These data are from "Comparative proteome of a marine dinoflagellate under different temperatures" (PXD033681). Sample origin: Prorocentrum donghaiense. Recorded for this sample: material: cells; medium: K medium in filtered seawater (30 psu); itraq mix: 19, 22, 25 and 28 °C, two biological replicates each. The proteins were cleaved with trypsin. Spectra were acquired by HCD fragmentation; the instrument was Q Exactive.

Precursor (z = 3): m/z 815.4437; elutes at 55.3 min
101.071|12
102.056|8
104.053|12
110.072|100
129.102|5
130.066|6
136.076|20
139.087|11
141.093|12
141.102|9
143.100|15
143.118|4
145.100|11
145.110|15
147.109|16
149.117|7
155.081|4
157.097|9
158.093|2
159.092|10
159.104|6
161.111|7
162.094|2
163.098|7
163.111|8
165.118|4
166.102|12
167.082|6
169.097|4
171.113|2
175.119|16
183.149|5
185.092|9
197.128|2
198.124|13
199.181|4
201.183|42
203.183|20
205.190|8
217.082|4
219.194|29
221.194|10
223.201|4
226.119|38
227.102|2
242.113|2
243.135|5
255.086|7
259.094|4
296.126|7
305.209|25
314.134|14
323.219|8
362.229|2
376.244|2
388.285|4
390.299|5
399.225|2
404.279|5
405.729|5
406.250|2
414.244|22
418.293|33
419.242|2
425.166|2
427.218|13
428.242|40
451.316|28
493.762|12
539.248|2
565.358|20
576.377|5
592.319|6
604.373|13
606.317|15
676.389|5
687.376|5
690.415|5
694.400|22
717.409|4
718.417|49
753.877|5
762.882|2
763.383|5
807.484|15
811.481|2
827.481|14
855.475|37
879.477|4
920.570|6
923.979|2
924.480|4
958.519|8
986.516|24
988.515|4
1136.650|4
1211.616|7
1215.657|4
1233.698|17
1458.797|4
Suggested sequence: [iTRAQ8plex]-LWNHMPQPSELLENK[iTRAQ8plex]
How sure: 99%
Calculated monoisotopic mass: 2443.3143 Da
Precursor mass error: -2.1 ppm
Explained intensity: 61%
Precursor neutral mass: 2443.309 Da
Fragment matches:
mz,ion
110.072,immonium H
718.417,b3
428.242,b4++
226.119,internal-PQ
855.475,b4
418.293,b1
451.316,y1
305.209,tag ion
986.516,b5
694.400,y3
565.358,y2
1233.698,y8
606.317,b7++
807.484,y4
314.134,internal-PSE
827.481,a4
427.218,internal-PSEL
604.373,b2
198.124,internal-PQ-CO
493.762,b5++
104.053,immonium M
101.071,immonium Q
159.092,immonium W
185.092,internal-PS
157.097,internal-PS-CO
958.519,a5
102.056,immonium E
296.126,internal-PSE-H2O
1211.616,b7
167.082,internal-PS-H2O
920.570,y5
390.299,a1
576.377,a2
243.135,internal-EL
676.389,y3-H2O
690.415,a3
753.877,b10-H2O++
1136.650,y7
1458.797,y10
217.082,internal-SE
539.248,internal-PQPSE
762.882,b10++